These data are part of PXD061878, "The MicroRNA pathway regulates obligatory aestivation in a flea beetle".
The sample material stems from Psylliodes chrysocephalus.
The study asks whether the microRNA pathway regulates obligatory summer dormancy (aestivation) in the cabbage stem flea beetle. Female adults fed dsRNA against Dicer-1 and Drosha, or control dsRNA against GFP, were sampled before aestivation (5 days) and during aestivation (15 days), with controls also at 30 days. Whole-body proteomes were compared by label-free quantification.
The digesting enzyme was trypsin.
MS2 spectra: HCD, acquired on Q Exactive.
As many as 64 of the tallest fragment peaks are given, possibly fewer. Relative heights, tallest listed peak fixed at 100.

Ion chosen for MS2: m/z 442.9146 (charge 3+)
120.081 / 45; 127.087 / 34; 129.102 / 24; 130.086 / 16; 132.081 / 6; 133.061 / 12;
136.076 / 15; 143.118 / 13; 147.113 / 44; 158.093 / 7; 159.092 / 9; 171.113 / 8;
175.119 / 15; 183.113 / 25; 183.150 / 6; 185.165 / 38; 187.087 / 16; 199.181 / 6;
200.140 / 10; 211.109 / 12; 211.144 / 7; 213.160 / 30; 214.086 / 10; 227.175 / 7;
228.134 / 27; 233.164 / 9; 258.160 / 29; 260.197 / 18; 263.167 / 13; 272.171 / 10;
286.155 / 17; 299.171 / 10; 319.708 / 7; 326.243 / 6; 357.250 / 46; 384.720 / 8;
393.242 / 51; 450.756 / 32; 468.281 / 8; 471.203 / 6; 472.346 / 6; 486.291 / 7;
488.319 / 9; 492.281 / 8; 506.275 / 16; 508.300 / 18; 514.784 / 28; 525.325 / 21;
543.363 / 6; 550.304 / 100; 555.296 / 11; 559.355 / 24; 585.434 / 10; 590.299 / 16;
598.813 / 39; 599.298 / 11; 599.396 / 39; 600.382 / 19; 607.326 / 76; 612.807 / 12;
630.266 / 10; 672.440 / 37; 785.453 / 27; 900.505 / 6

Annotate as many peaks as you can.
mz,ion
120.081,imm F
158.093,y1-NH3
175.119,y1
183.150,int(IP-CO)
200.140,a2
211.109,b2-NH3
211.144,int(IP)
228.134,b2
263.167,y4++
272.171,y2
299.171,b3
319.708,y5++
393.242,y6++
450.756,y7++
506.275,y8-NH3++
508.300,y4-NH3
514.784,y8++
525.325,y4
550.304,y9++
598.813,y10-NH3++
607.326,y10++
900.505,y7

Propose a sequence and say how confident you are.
LNAQDFIPRPR
Assignment confidence: confident, 99%

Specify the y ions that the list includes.
y1, y2, y4, y5, y6, y7, y8, y9 and y10.

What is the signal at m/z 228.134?
The m/z 228.134 peak is b2, meaning the first 2 residues (LN), charge 1+.